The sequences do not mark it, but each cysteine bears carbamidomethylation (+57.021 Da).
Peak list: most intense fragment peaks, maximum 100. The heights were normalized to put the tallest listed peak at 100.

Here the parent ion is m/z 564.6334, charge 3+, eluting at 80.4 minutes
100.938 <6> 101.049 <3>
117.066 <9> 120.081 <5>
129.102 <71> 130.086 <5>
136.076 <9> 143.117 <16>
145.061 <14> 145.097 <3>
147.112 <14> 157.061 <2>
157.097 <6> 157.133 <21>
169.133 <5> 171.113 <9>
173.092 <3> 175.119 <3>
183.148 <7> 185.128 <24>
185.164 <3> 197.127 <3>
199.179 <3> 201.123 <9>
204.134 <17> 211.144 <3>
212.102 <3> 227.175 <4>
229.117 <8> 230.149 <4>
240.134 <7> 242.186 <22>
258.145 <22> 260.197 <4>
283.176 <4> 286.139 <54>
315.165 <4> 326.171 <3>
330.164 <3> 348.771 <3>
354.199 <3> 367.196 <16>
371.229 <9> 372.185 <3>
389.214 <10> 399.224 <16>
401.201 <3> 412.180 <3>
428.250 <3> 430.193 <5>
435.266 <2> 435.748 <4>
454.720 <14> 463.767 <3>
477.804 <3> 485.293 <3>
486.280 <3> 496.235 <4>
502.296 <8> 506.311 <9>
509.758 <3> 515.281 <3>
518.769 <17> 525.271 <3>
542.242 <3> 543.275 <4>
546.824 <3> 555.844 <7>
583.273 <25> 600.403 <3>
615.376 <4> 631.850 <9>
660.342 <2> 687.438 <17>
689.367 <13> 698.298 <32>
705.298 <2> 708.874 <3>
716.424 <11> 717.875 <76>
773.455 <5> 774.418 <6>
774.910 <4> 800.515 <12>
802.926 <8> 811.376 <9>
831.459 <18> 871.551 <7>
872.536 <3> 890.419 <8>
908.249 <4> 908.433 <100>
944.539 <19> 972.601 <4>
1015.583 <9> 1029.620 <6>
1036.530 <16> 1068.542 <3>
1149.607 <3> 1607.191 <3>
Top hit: SGIGDILKPLN(+0.98)SEYGK - almost certain
Molecular formula: C75H122N18O26
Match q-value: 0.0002
Measured neutral mass: 1690.878 Da
Assignments:
117.07,a2
129.10,y1-H2O
130.09,y1-NH3
136.08,immonium Y
143.12,internal-GI-CO
145.06,b2
147.11,y1
171.11,internal-GI
183.15,internal-PL-CO
199.18,internal-IL-CO
201.12,internal-DI-CO
204.13,y2
211.14,internal-PL
227.18,internal-IL
229.12,internal-DI
230.15,a3
240.13,b3-H2O
242.19,internal-LK
258.15,b3
286.14,internal-IGD
315.17,b4
326.17,internal-PLN(+0.98)
367.20,y3
399.22,internal-IGDI
412.18,b5-H2O
430.19,b5
454.72,y8++
496.24,y4
509.76,y9-H2O++
515.28,a6
518.77,y9++
525.27,b6-H2O
542.24,internal-PLN(+0.98)SE
543.28,b6
583.27,y5
631.85,y11++
689.37,y12++
698.30,y6
708.87,y13-H2O++
717.88,y13++
774.42,y14++
802.93,y15++
811.38,y7
890.42,y8-H2O
908.43,y8
1036.53,y9
1149.61,y10

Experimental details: Sample origin: Marchantia polymorpha. Peptides were generated by digestion with trypsin. Recorded with HCD fragmentation (instrument: Q Exactive Plus).